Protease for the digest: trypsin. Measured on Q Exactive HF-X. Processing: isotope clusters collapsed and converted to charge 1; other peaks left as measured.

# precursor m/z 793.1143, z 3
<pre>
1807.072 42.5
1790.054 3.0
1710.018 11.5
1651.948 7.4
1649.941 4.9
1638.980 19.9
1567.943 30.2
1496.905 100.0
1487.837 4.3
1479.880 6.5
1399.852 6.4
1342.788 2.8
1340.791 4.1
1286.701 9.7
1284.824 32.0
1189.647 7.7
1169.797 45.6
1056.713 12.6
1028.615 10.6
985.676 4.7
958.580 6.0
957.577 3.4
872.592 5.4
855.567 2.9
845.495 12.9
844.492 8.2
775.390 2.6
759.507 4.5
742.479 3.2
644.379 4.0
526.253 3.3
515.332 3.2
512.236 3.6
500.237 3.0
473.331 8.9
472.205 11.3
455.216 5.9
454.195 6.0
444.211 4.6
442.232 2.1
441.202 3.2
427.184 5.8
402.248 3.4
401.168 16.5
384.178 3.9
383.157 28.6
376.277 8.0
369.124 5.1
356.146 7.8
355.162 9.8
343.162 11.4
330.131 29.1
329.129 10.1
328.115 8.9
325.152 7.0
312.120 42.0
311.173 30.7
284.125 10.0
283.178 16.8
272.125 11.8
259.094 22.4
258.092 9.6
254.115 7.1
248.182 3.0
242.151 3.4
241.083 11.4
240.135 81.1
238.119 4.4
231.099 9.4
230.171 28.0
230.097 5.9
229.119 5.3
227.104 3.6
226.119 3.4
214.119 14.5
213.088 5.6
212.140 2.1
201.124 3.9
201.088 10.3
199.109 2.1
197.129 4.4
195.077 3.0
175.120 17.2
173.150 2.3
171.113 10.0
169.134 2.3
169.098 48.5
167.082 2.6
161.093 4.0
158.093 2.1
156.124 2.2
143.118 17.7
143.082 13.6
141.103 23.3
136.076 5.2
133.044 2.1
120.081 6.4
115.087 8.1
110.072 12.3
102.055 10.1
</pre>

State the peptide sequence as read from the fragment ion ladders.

Precursor (3+) at m/z 793.1143: neutral mass 2376.321 Da.

With water plus a proton (19.018) as the starting point, the y ladder from the C-terminus reads:
y1 175.120: +156.102 = R
y3 402.248: +227.128 = a gap (could be A + R, or L/I + N, or Q + V, in either order)
y4 759.507: +357.259 = K(+229.16)
y5 872.592: +113.085 = L/I
y6 985.676: +113.084 = L/I
y7 1056.713: +71.037 = A
y8 1169.797: +113.084 = L/I
y9 1284.824: +115.027 = D
y10 1399.852: +115.028 = D
y11 1496.905: +97.053 = P
y12 1567.943: +71.038 = A
y13 1638.980: +71.037 = A
y14 1710.018: +71.038 = A
y15 1807.072: +97.054 = P
Gap from the last y ion to MH+: 570.26 = an unresolved gap

Reading the b ions from the N-terminus, with a proton (1.007) as the start:
b2 259.094: +258.087 = possibly E + E
b3 330.131: +71.037 = A
b4 401.168: +71.037 = A
b5 472.205: +71.037 = A

Given the precursor mass, the b ion at 472.205 and the y ion at 1807.072 break bonds that are 99.06 apart: V

So far the sequence reads [gap 258.087]AAAVPAAAPDDLALLK[TMT6plex][gap 227.128]R, with masses in place of the unread parts. Any L could be I.

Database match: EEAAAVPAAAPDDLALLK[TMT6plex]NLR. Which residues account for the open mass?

258.087 = EE (calculated 258.085)
227.128 = NL (calculated 227.127)
The whole peptide comes to 2376.322 Da, against 2376.321 measured.

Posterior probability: 99%
Peak assignments: y1 at 175.120; y3 at 402.248; y4 at 759.507; y5 at 872.592; y6 at 985.676; y7 at 1056.713; y8 at 1169.797; y9 at 1284.824; y10 at 1399.852; y11 at 1496.905; y12 at 1567.943; y13 at 1638.980; y14 at 1710.018; y15 at 1807.072; b2 at 259.094; b3 at 330.131; b4 at 401.168; b5 at 472.205; y1-NH3 at 158.093; y4-NH3 at 742.479; y5-NH3 at 855.567; y11-NH3 at 1479.880; y15-NH3 at 1790.054; b2-H2O at 241.083; b3-H2O at 312.120; b4-H2O at 383.157; b5-H2O at 454.195; a1 at 102.055; a2 at 231.099; a5 at 444.211; int AA-CO at 115.087; int PA-CO at 141.103; int AA at 143.082; int AV-CO at 143.118; int PA at 169.098; int VP-CO at 169.134; int AV at 171.113; int VP at 197.129; int EA at 201.088; int DL-CO at 201.124; int PD at 213.088; int AAA at 214.119; int DL at 229.119; int PAA at 240.135; int AAV at 242.151; int EAA-H2O at 254.115; int EAA at 272.125; int APD at 284.125; int PAAA at 311.173; int PDD at 328.115; int EAAA at 343.162; int AAPD at 355.162; int PDDL at 441.202; int PDDLA at 512.236; whole tag at 230.171